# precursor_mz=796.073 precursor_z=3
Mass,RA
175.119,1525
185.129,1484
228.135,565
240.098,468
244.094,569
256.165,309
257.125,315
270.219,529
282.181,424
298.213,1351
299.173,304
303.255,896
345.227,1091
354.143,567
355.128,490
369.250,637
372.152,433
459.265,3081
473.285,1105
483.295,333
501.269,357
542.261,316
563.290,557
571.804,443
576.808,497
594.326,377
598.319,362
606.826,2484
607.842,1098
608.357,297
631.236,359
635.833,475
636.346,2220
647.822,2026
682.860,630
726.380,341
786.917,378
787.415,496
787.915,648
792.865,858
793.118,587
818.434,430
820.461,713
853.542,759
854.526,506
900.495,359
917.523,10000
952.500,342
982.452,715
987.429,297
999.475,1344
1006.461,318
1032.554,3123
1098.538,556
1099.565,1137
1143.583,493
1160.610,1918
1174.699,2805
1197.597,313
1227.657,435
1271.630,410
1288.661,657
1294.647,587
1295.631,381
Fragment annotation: 175.12 [y1]; 345.23 [y3]; 473.29 [y4]; 636.35 [y5]; 820.46 [y6]; 917.52 [y7]; 459.27 [y7^2]; 1032.55 [y8]; 1160.61 [y9]; 1288.66 [y10]; 787.42 [y13^2]; 185.13 [b2]; 298.21 [b3]; 369.25 [b4]; 483.30 [b5]; 726.38 [b7]; 999.48 [b10]; 1098.54 [b11]; 900.50 [y7-NH3]; 1143.58 [y9-NH3]; 571.80 [y9-H2O^2]; 1271.63 [y10-NH3]; 635.83 [y10-H2O^2]; 594.33 [b6-NH3]; 982.45 [b10-NH3]; 270.22 [a3]; 228.14 [int(VQ)]; 244.09 [int(QD)]; 257.13 [int(QQ)]; 282.18 [int(PK(+56.03))]; 299.17 [int(LAN)]; 372.15 [int(QQD)]; 787.92 [y13^2 isotope]
Best match: ALLANQDSGEVQQDPK(+56.03)YQGLR
Match confidence: strong
Not ruled out: none in contention
Elemental formula: C102H164N30O36 | Cleavages seen: 16 of 20 | Species: Homo sapiens | Precursor neutral mass: 2385.197 Da | Residues the ladder does not order: A1-L2, Q6-D7, G9-E10, G19-L20

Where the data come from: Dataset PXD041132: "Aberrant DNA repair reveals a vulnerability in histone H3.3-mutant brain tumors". Taxon: Homo sapiens. Conditions of this sample: strain: U2OS; material: cells (histone gel bands from total extract). For digestion, trypsin was used. The spectra come from Q Exactive HF, and fragmentation was by HCD.